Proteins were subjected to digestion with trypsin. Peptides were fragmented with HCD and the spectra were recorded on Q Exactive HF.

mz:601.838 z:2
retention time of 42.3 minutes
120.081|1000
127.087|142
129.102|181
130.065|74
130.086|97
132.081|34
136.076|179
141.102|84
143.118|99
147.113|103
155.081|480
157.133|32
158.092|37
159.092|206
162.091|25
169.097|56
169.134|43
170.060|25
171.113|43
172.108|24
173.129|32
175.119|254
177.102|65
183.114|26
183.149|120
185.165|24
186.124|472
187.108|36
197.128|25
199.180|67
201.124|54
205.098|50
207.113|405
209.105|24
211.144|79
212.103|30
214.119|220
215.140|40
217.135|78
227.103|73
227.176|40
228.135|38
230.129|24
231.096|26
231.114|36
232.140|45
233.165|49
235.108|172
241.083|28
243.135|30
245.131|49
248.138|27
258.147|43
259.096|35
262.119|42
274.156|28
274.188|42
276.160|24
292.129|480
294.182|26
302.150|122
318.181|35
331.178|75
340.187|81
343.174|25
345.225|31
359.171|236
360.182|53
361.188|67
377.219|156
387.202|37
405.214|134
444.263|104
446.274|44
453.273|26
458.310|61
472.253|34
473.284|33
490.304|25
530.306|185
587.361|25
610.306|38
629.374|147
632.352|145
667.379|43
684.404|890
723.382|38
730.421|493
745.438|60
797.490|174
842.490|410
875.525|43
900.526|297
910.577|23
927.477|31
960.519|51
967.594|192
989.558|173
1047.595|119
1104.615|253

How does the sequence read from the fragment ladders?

Precursor (2+) at m/z 601.838: neutral mass 1201.661 Da.

y-ion series, C-terminus onward, starting at 19.018 (water plus a proton):
y1 175.119: +156.101 = R
y2 232.140: +57.021 = G
y3 345.225: +113.085 = L/I
y4 446.274: +101.049 = T
y5 632.352: +186.078 = W
y6 745.438: +113.086 = L/I
y7 842.490: +97.052 = P
y8 989.558: +147.068 = F
The whole peptide (MH+) lies 213.11 above the last y ion, matching a gap that could be G + R, or N + V

b ions read from the N-terminal end; the starting point is a proton (1.007):
b2 214.119: +213.112 = a gap that could be G + R, or N + V
b3 361.188: +147.069 = F

The steps fix [gap 213.112]FPLWTLGR, where a mass stands for residues that they leave open. Mass does not tell L from I, so L stands for either.

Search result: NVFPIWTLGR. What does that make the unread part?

The gap of 213.112 is NV, calculated 213.111.
Its calculated mass is 1201.661 Da, and the precursor gives 1201.661.

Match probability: 0.99
Peak assignments: 120.081 = F immonium, 158.092 = y1-17, 159.092 = W immonium, 175.119 = y1, 186.124 = a2, 214.119 = b2, 232.140 = y2, 343.174 = b3-18, 345.225 = y3, 361.188 = b3, 446.274 = y4, 632.352 = y5, 745.438 = y6, 842.490 = y7, 989.558 = y8
Likely co-fragmented peptide: SFGLIPEIIGR/2 at m/z 601.35, with 235.108 = b2, 292.129 = b3, 405.214 = b4, 458.310 = y4, 684.404 = y6, 797.490 = y7, 910.577 = y8, 967.594 = y9